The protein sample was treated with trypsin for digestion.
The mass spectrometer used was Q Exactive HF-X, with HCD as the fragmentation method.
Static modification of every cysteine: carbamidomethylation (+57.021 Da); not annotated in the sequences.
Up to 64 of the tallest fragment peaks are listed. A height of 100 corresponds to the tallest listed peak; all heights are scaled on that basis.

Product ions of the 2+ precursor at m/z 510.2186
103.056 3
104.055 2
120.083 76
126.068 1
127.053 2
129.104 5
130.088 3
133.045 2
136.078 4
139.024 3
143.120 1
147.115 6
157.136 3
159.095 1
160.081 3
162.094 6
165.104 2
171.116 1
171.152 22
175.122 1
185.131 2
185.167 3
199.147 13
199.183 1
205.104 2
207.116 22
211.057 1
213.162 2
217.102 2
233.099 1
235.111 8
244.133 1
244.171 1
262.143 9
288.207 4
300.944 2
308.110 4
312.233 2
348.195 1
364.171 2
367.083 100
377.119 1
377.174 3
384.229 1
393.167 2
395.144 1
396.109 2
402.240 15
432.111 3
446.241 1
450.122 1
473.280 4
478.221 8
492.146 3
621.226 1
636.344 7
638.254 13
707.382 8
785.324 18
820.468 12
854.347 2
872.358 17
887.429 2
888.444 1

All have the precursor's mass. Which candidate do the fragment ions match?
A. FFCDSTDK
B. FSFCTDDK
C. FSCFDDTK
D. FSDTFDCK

Answer B: FSFCTDDK.

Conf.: 99%
Labelled peaks:
  120.083 immonium F
  129.104 y1-H2O
  130.088 y1-NH3
  133.045 immonium C(cam)
  147.115 y1
  207.116 a2
  217.102 b2-H2O
  235.111 b2
  244.133 y2-H2O
  262.143 y2
  308.110 internal-FC
  364.171 b3-H2O
  377.119 internal-CTD
  377.174 y3
  393.167 y6^2
  395.144 internal-SFC
  478.221 y4
  492.146 internal-CTDD
  621.226 y5-NH3
  638.254 y5
  785.324 y6
  854.347 y7-H2O
  872.358 y7